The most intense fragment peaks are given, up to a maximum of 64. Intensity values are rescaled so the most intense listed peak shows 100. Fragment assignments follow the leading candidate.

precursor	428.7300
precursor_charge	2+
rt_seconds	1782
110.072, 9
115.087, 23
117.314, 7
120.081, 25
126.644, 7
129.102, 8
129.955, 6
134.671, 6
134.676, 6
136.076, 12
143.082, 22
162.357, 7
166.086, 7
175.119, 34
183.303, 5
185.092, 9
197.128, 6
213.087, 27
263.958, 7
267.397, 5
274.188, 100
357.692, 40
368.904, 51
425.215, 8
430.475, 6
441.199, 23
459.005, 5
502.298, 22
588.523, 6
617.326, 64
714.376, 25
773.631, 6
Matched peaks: y1 at 175.119, y2 at 274.188, y4 at 502.298, y5 at 617.326, y6 at 714.376, y6²⁺ at 357.692, b2 at 143.082, a2 at 115.087, int. PD-CO at 185.092, int. PD at 213.087, int. PDLD at 441.199
Possible sequences:
- AAPDLDVR, firm, 99%
PTMs: none; Molecular formula: C36H61N11O13; Mass error: +0.5 ppm; Matched intensity: 65%; Bond coverage: 5 of 7; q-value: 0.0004; Protein: Oxytocin-neurophysin 1 (OXT, P01178); Location: 32-39; Measured neutral mass: 855.445 Da; Order not fixed by the main ion series: L5-D6

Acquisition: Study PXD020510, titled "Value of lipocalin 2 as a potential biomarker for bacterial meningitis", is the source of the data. The origin of the sample is Homo sapiens. CSF (50 uL) digested with heat-stable immobilized trypsin (SMART digest), desalted on SOLAu plates; label-free nanoUHPLC-MS/MS on Q Exactive HF, 60 min gradient, top-12 HCD DDA; pooled QC injected every 10 samples. Conditions of this sample: material: cerebrospinal fluid. Digestion was done with trypsin. Data were collected on Q Exactive HF.